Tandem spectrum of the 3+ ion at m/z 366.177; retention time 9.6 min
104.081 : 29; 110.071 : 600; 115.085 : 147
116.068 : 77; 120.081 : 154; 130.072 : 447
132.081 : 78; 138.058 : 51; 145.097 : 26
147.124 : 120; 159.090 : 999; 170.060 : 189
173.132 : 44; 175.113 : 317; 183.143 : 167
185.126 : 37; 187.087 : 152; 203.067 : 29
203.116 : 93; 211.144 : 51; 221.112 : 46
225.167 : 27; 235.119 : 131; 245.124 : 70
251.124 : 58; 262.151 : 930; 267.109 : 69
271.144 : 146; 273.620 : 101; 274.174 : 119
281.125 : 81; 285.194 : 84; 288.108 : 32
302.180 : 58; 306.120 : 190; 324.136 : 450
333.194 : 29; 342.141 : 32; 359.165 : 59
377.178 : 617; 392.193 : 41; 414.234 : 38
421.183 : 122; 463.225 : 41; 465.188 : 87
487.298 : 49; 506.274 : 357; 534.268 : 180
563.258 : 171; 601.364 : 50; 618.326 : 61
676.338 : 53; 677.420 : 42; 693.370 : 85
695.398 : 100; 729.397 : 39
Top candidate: GEHPLWDSR (prob. 99%)
Modifications: none
Formula: C48H69N15O15
Explained intensity: 55%
Backbone bonds with an ion: 4 of 8
Order not fixed by the main ion series: G1-P4, S8-R9
Fragment assignments:
104.081 : 29 [?]; 110.071 : 600 [imm H]; 115.085 : 147 [?]
116.068 : 77 [?]; 120.081 : 154 [?]; 130.072 : 447 [?]
132.081 : 78 [?]; 138.058 : 51 [?]; 145.097 : 26 [?]
147.124 : 120 [?]; 159.090 : 999 [imm W]; 170.060 : 189 [?]
173.132 : 44 [?]; 175.113 : 317 [?]; 183.143 : 167 [?]
185.126 : 37 [?]; 187.087 : 152 [?]; 203.067 : 29 [int(DS)]
203.116 : 93 [?]; 211.144 : 51 [int(PL)]; 221.112 : 46 [?]
225.167 : 27 [?]; 235.119 : 131 [int(HP)]; 245.124 : 70 [y2-NH3]
251.124 : 58 [?]; 262.151 : 930 [y2]; 267.109 : 69 [int(EH)]
271.144 : 146 [?]; 273.620 : 101 [y4-NH3^2]; 274.174 : 119 [?]
281.125 : 81 [?]; 285.194 : 84 [?]; 288.108 : 32 [?]
302.180 : 58 [?]; 306.120 : 190 [b3-H2O]; 324.136 : 450 [?]
333.194 : 29 [?]; 342.141 : 32 [?]; 359.165 : 59 [y3-H2O]
377.178 : 617 [y3]; 392.193 : 41 [?]; 414.234 : 38 [?]
421.183 : 122 [b4]; 463.225 : 41 [?]; 465.188 : 87 [?]
487.298 : 49 [?]; 506.274 : 357 [a5]; 534.268 : 180 [b5]
563.258 : 171 [y4]; 601.364 : 50 [?]; 618.326 : 61 [?]
676.338 : 53 [y5]; 677.420 : 42 [?]; 693.370 : 85 [?]
695.398 : 100 [?]; 729.397 : 39 [?]

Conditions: The digest was prepared with trypsin.